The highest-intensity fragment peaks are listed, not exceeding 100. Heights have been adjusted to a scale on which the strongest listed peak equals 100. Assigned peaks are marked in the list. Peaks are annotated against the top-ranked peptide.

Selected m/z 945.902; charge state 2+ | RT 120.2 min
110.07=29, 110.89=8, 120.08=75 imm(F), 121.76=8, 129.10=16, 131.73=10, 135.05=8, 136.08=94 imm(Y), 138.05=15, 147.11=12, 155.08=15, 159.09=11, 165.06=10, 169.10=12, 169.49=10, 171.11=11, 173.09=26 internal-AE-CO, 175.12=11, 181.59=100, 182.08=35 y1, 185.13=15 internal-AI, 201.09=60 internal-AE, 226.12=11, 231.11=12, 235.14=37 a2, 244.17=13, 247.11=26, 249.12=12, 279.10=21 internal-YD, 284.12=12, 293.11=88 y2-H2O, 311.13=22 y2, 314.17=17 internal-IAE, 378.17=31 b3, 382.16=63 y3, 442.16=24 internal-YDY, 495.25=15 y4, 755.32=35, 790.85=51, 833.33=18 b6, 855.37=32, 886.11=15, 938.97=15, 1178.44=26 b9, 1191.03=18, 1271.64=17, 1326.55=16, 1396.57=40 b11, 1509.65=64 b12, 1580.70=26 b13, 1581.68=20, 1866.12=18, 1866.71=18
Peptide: VYDYYETDEFAIAEY
Conf.: almost certain
Bonds covered: 7 of 14
Protein match: Alpha-2-macroglobulin (A2M, P01023)
Location: 1449-1463
Species: Homo sapiens
Neutral mass: 1889.789 Da
Termini: one end was not made by the enzyme
Residues whose order the peaks leave open: V1-D3, Y4-E6, T7-E9, F10-A11

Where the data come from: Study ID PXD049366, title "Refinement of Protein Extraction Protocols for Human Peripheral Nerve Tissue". Derived from Homo sapiens. Sample details: material: sural nerve tissue, fresh frozen; extract: RIPA buffer then 8 M urea, Bullet Blender; dose: 10000 µg tissue. Peptides were produced with trypsin as the protease. Run on Orbitrap Eclipse, fragmented with HCD.